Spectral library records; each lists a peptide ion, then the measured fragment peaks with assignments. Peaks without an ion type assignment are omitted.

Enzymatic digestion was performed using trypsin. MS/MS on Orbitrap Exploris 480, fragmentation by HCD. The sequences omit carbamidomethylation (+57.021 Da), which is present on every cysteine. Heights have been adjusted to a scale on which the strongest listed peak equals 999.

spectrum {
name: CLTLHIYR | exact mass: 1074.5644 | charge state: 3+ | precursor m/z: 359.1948
mz	Height	assignment
133.044	322	a1
136.077	140	immonium Y
158.093	43	y1-NH3
175.120	430	y1
187.145	438	internal LT-CO
197.130	52	internal LT-H2O
215.140	91	internal LT
223.157	71	internal LH-CO
246.128	381	a2
251.152	124	internal LH
274.125	57	b2
294.668	999	y4 2+
321.158	46	y2-NH3
334.190	26	internal TLH-H2O
338.184	349	y2
351.210	179	y5 2+
352.199	96	internal TLH
357.162	75	b3-H2O
375.173	68	b3
392.729	53	y6-H2O 2+
401.734	242	y6 2+
449.271	24	y7-H2O 2+
451.269	632	y3
458.276	95	y7 2+
465.285	31	internal LTLH
571.303	31	y4-NH3
588.329	602	y4
701.411	140	y5
802.462	86	y6
}
Confidence: 0.99

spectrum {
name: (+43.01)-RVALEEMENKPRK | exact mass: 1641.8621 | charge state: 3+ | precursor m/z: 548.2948
mz	Height	assignment
129.103	347	y1-H2O
147.114	25	y1
200.115	60	b1
233.097	70	internal EM-CO
241.083	43	internal EE-H2O
243.147	51	internal NK
254.163	65	internal PR
256.173	29	y4-NH3 2+
259.094	35	internal EE
261.092	59	internal EM
264.686	61	y4 2+
299.185	30	b2
303.216	33	y2
306.679	49	b5 2+
313.195	67	y5-NH3 2+
321.708	125	y5 2+
353.196	52	b3-NH3
370.222	191	b3
371.201	30	b6 2+
377.224	81	y6-H2O 2+
377.719	41	y6-NH3 2+
382.258	38	y3-H2O
383.242	68	y3-NH3
386.230	44	y6 2+
400.269	689	y3
443.236	29	y7-NH3 2+
451.750	224	y7 2+
455.312	51	a4
466.281	45	b4-NH3
483.307	443	b4
507.268	52	y8-H2O 2+
516.272	71	y8 2+
528.365	215	y4
542.295	109	p-H2O 3+
542.624	449	p-NH3 3+
580.793	33	y9 2+
584.356	74	a5
595.324	86	b5-NH3
612.351	619	b5
625.388	112	y5-NH3
637.336	28	y10 2+
642.409	576	y5
672.854	43	y11 2+
713.400	133	a6
722.390	28	y12 2+
723.384	40	b6-H2O
724.368	178	b6-NH3
741.394	999	b6
748.890	25	b12 2+
753.441	70	y6-H2O
754.428	141	y6-NH3
771.453	512	y6
844.438	72	a7
854.427	25	b7-H2O
855.410	53	b7-NH3
872.435	255	b7
885.469	54	y7-NH3
902.494	227	y7
973.483	60	a8
984.454	63	b8-NH3
1001.479	153	b8
1013.527	28	y8-H2O
1014.515	30	y8-NH3
1031.537	97	y8
1098.498	31	b9-NH3
1115.522	56	b9
1160.576	30	y9
}
Confidence: 0.85

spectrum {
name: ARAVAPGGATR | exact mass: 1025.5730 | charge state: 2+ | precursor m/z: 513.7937
mz	Height	assignment
175.120	780	y1
211.120	690	b2-NH3
228.146	275	b2
259.142	387	y2-NH3
282.157	323	b3-NH3
469.291	291	b5
558.301	999	y6
629.340	556	y7
680.389	330	b8
728.411	314	y8
751.427	373	b9
799.445	944	y9
}
Confidence: 0.99

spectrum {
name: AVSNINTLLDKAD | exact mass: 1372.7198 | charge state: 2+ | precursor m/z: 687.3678
mz	Height	assignment
134.046	64	y1
143.119	999	a2
171.114	595	b2
174.089	50	internal SN-CO
200.140	82	internal KA
202.083	473	internal SN
216.099	68	internal NT
228.136	47	internal NI
244.131	165	internal DK
258.147	142	b3
315.169	143	y3-H2O
329.184	96	internal INT
333.178	271	y3
354.180	129	b4-H2O
357.216	67	internal LDK
372.191	104	b4
428.254	97	internal LDKA
442.268	79	internal INTL
448.206	238	y4
485.275	75	b5
561.290	215	y5
643.345	75	y12-NH3 2+
674.378	100	y6
775.424	113	y7
871.459	81	y8-H2O
872.447	137	y8-NH3
889.466	394	y8
1002.554	141	y9
1116.593	126	y10
1186.606	84	y11-NH3
1203.631	260	y11
}
Confidence: 0.99

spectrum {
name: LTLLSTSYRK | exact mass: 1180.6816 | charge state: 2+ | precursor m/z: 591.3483
mz	Height	assignment
129.103	13	y1-H2O
147.114	13	y1
187.145	299	a2
197.130	207	b2-H2O
199.182	127	internal LL-CO
201.124	18	internal LS
215.140	350	b2
227.177	69	internal LL
303.216	10	y2
310.214	422	b3-H2O
314.210	12	internal LLS
328.225	89	b3
371.199	44	y6 2+
415.259	13	internal TLLS
427.742	95	y7 2+
466.278	38	y3
475.280	25	y8-H2O 2+
484.285	109	y8 2+
525.805	13	y9-H2O 2+
534.809	91	y9 2+
553.313	86	y4
582.347	14	p-H2O 2+
637.340	18	y5-NH3
654.361	217	y5
723.383	37	y6-H2O
724.368	45	y6-NH3
741.394	999	y6
836.468	36	y7-H2O
837.455	40	y7-NH3
854.478	629	y7
949.549	19	y8-H2O
950.537	33	y8-NH3
967.563	417	y8
1050.603	10	y9-H2O
1068.611	117	y9
}
Confidence: 0.99